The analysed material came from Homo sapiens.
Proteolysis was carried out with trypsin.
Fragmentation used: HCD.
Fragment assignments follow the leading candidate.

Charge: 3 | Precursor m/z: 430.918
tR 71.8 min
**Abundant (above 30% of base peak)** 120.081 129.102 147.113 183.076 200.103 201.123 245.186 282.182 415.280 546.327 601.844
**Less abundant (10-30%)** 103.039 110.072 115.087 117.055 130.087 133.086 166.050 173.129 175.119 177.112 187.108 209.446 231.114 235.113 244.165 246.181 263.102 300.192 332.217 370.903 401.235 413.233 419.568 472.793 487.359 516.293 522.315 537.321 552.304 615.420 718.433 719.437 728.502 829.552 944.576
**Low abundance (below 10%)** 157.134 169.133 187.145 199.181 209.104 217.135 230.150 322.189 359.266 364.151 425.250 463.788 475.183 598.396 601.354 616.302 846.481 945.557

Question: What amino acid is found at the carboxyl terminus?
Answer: Lysine, written K.

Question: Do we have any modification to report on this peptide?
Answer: The answer is no.

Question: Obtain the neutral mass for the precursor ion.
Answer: It is 1289.732 Da, since (m/z − 1.00728) × 3 gives that value.

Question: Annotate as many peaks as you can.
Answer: 147.113 [y1+ +K]; 246.181 [y2+ +V]; 359.266 [y3+ +L]; 487.359 [y4+ +K]; 615.420 [y5+ +Q]; 728.502 [y6+ +L]; 829.552 [y7+ +T]; 415.280 [y7++]; 944.576 [y8+ +D]; 472.793 [y8++]; 546.327 [y9++ +F]; 200.103 [b2+ +AQ]; 129.102 [y1-H2O+]; 130.087 [y1-NH3+]; 598.396 [y5-NH3+]; 463.788 [y8-H2O++]; 537.321 [y9-H2O++]; 601.354 [y10-H2O++]; 601.844 [y10-NH3++]; 183.076 [b2-NH3+]; 263.102 [FD internal]; 364.151 [FDT internal]; 120.081 [imm(F)]

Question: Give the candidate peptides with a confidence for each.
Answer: AQFDTLQKLVK (prob. 99%)

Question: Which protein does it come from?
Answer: Tyrosine-protein kinase Yes (YES1, P07947), residues 228 to 238.

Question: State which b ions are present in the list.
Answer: b2.

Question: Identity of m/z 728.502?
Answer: m/z 728.502, ion y6+, the last 6 residues (LQKLVK), charge 1+.